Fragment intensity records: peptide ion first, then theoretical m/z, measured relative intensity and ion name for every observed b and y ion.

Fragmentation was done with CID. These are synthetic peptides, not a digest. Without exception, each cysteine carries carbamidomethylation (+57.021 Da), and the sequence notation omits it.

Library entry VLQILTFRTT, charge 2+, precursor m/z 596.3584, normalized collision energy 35
(625.3304, 999) = y5
(536.8293, 949) = b9++
(971.6036, 869) = b8
(567.3865, 629) = b5
(524.2827, 569) = y4
(486.3055, 519) = b8++
(738.4145, 500) = y6
(668.4341, 400) = b6
(490.2822, 380) = y8++
(851.4985, 380) = y7
(341.2183, 360) = b3
(454.3024, 280) = b4
(377.2143, 260) = y3
(221.1132, 200) = y2
(1072.6514, 160) = b9
(979.5571, 150) = y8
(213.1598, 80) = b2
(815.5026, 70) = b7
(546.8242, 60) = y9++
(426.2529, 50) = y7++

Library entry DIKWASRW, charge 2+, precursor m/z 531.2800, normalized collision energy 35
(705.3467, 999) = y5
(417.2245, 809) = y6++
(473.7665, 739) = y7++
(519.2674, 420) = y4
(429.2350, 180) = b7++
(543.2925, 140) = b4
(448.2303, 100) = y3
(857.4628, 100) = b7
(833.4417, 90) = y6
(205.0972, 60) = y1
(357.2133, 40) = b3
(614.3297, 40) = b5
(229.1183, 30) = b2
(361.1983, 20) = y2

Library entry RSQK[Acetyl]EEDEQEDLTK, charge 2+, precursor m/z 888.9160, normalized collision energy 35
(915.4166, 999) = b7
(1416.5874, 739) = b11
(862.4153, 559) = y7
(1044.4592, 460) = b8
(1529.6714, 420) = b12
(1301.5604, 370) = b10
(800.3897, 360) = b6
(671.3471, 290) = b5
(815.8632, 250) = b13++
(1172.5178, 240) = b9
(361.2445, 230) = y3
(476.2715, 200) = y4
(1630.7191, 160) = b13
(542.3045, 150) = b4
(977.4422, 140) = y8
(708.7973, 130) = b11++
(733.3727, 130) = y6
(1106.4847, 90) = y9
(651.2839, 80) = b10++
(522.7333, 70) = b8++
(605.3141, 70) = y5
(765.3394, 70) = b12++
(372.1990, 50) = b3
(586.7626, 50) = b9++
(1235.5273, 40) = y10
(458.2120, 20) = b7++
(618.2673, 20) = y10++
(1405.6329, 20) = y11
(1620.7235, 20) = y13
(248.1605, 10) = y2
(703.3201, 10) = y11++
(1533.6915, 10) = y12

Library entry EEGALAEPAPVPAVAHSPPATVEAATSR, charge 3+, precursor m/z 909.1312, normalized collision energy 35
(1013.5394, 999) = y21++
(1113.5793, 300) = y23++
(1078.0608, 230) = y22++
(1170.1213, 100) = y24++
(700.3148, 70) = b7
(929.4945, 60) = y19++
(831.4339, 50) = y17++
(1099.5742, 30) = y11
(571.2722, 20) = b6
(834.4316, 20) = y8
(868.4047, 20) = b9
(965.4575, 20) = b10
(500.2351, 10) = b5
(747.3890, 10) = y15++
(965.0131, 10) = y20++
(1186.6062, 10) = y12
(1205.6399, 10) = y25++

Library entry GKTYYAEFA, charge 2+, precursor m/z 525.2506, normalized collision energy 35
(813.3777, 999) = b7
(237.1234, 529) = y2
(613.2980, 509) = b5
(684.3351, 450) = b6
(480.7267, 430) = b8++
(960.4462, 400) = b8
(437.2031, 350) = y4
(450.2347, 330) = b4
(600.2664, 270) = y5
(366.1660, 200) = y3
(864.3774, 130) = y7
(186.1237, 80) = b2
(763.3297, 40) = y6
(225.6210, 30) = b4++
(407.1925, 30) = b7++
(287.1714, 20) = b3
(496.7398, 20) = y8++

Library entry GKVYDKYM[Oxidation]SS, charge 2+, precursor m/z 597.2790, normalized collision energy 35
(909.3658, 999) = y7
(1008.4343, 829) = y8
(544.7577, 500) = b9++
(746.3026, 360) = y6
(186.1237, 320) = b2
(563.2824, 300) = b5
(631.2756, 300) = y5
(285.1921, 240) = b3
(448.2554, 240) = b4
(501.2417, 240) = b8++
(691.3774, 160) = b6
(503.1806, 120) = y4
(1001.4761, 110) = b8
(854.4407, 100) = b7
(568.7682, 60) = y9++
(340.1173, 50) = y3
(193.0819, 20) = y2
(504.7208, 10) = y8++

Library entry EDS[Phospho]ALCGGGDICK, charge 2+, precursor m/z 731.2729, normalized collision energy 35
(866.3495, 999) = y8
(706.3188, 829) = y7
(979.4336, 260) = y9
(649.2974, 210) = y6
(307.1435, 160) = y2
(592.2759, 150) = y5
(535.2545, 90) = y4
(420.2275, 80) = y3
(490.2204, 60) = y9++
(1042.3184, 40) = b10
(1315.4331, 40) = b12
(483.1123, 30) = b4
(596.1964, 30) = b5
(609.2382, 30) = y11++
(666.7516, 30) = y12++
(927.2914, 30) = b9
(1155.4023, 30) = b11
(1217.4690, 30) = y11
(412.0752, 20) = b3
(756.2270, 20) = b6
(1050.4707, 20) = y10
(245.0768, 10) = b2
(813.2485, 10) = b7

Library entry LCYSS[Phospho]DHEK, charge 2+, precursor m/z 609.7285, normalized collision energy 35
(945.3350, 999) = y7
(274.1220, 759) = b2
(553.1865, 519) = y8++
(437.1853, 240) = b3
(782.2717, 230) = y6
(695.2396, 150) = y5
(413.2143, 140) = y3
(528.2413, 130) = y4
(524.2173, 90) = b4
(943.3016, 80) = b7
(1072.3441, 80) = b8
(473.1711, 70) = y7++
(276.1554, 60) = y2
(536.6757, 60) = b8++
(691.2157, 30) = b5
(806.2427, 30) = b6
(348.1234, 20) = y5++
(391.6395, 20) = y6++
(472.1544, 20) = b7++

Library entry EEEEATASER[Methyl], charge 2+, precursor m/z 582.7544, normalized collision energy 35
(476.2463, 999) = y4
(577.2940, 939) = y5
(405.2092, 899) = y3
(648.3311, 599) = y6
(259.0925, 200) = b2
(906.4163, 200) = y8
(777.3737, 180) = y7
(318.1772, 130) = y2
(453.7118, 110) = y8++
(689.2625, 90) = b6
(760.2996, 90) = b7
(517.1777, 80) = b4
(388.1351, 70) = b3
(189.1346, 60) = y1
(518.2331, 50) = y9++
(976.3742, 30) = b9
(289.1506, 20) = y5++
(389.1905, 20) = y7++
(847.3316, 20) = b8
(324.6692, 10) = y6++
(588.2148, 10) = b5